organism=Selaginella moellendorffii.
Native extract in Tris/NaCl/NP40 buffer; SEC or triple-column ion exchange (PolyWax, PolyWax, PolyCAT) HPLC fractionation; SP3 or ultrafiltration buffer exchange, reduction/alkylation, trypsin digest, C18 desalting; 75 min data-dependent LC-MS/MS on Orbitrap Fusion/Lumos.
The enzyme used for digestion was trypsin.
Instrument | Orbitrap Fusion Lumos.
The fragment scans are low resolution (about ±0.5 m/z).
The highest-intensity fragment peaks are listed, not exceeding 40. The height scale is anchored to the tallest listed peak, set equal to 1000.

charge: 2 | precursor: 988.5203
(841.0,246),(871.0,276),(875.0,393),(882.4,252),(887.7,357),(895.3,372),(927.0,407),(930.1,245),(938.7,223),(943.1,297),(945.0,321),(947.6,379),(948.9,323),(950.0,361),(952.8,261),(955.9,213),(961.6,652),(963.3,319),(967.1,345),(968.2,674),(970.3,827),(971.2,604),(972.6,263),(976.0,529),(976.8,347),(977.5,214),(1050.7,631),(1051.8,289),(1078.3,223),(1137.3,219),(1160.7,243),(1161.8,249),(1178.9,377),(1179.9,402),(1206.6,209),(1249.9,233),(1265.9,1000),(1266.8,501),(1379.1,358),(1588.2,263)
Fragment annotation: 887.7 (y7); 1050.7 (y8); 1178.9 (y9); 1265.9 (y10); 1379.1 (y11); 1160.7 (y9-18); 1161.8 (y9-17); 1051.8 (y8 iso1); 1266.8 (y10 iso1)
Top hit: VQQELLSQYEQQLLEK (confidence 0.99)
Modified residues: none; Chemical formula: C87H142N22O30; Backbone bonds with an ion: 5 of 15; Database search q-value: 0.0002; Precursor neutral mass: 1975.026 Da